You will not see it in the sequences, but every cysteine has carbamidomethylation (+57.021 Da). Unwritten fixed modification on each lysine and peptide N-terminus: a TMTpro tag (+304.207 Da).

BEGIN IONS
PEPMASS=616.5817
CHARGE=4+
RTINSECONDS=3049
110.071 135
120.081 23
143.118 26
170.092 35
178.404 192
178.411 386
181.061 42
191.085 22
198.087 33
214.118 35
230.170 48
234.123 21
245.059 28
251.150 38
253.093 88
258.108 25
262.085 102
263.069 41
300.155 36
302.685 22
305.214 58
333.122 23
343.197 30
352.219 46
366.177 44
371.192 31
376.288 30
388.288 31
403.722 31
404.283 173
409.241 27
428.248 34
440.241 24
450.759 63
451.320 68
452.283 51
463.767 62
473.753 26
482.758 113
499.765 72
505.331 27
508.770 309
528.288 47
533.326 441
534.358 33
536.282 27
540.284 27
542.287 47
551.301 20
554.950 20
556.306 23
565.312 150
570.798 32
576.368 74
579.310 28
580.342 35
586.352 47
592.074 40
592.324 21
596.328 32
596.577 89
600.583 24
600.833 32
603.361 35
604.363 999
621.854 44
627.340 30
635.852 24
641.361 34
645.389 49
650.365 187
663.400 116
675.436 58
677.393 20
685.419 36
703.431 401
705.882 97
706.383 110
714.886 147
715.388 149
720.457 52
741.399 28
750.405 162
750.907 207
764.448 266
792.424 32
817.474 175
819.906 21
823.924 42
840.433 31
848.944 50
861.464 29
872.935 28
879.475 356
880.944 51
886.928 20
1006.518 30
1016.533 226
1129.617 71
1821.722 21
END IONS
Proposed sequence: VEAVNM(ox)AEGIIHDTET(-h2o)K (0.70) / VEAVNM(ox)AEGIIHDTE(-h2o)TK (0.20)
Same sequence; the site is what is uncertain.
From protein: Stress-70 protein, mitochondrial (HSPA9, P38646) | Location: 579-595
Matched peaks for the first candidate: Imm-H (110.071), int(VN) (214.118), int(IH) (251.150), int(HD) (253.093), int(AEG) (258.108), int(NM(ox)) (262.085), int(EAV) (300.155), whole tag (305.214), int(NM(ox)A) (333.122), int(IHD) (366.177), int(AEGI) (371.192), a1 (376.288), b1 (404.283), y5^2 (440.241), y1 (451.320), y6-18^2 (499.765), a2 (505.331), y6^2 (508.770), b2 (533.326), y2 (534.358), y7-18^2 (556.306), y7^2 (565.312), a3 (576.368), b3-18 (586.352), precursor-64^4 (600.583), precursor-64^4 13C (600.833), b3 (604.363), y8^2 (621.854), y9-18^2 (641.361), y3-18 (645.389), y9^2 (650.365), y3 (663.400), a4 (675.436), b4-18 (685.419), b4 (703.431), y10-18^2 (705.882), y10-18^2 13C (706.383), y10^2 (714.886), y10^2 13C (715.388), y11-18^2 (741.399), y11^2 (750.405), y11^2 13C (750.907), y4 (764.448), b5 (817.474), y12^2 (823.924), y13-64^2 (848.944), y5-18 (861.464), y5 (879.475), y13^2 (880.944), y6 (1016.533), y7 (1129.617)

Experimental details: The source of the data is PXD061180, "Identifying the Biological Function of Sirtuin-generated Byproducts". The origin of the sample is Homo sapiens. Experimental condition: strain: HCT116; material: cell lysate; extract: soluble fraction after 48-58 °C heat gradient; multiplexed treatments: water control, O-acetyl-ADP-ribose, ADP-ribose, nicotinamide, NAD, AMP (1 mM each). The proteins were cleaved with trypsin. The spectra come from Orbitrap Fusion Lumos, and fragmentation was by HCD.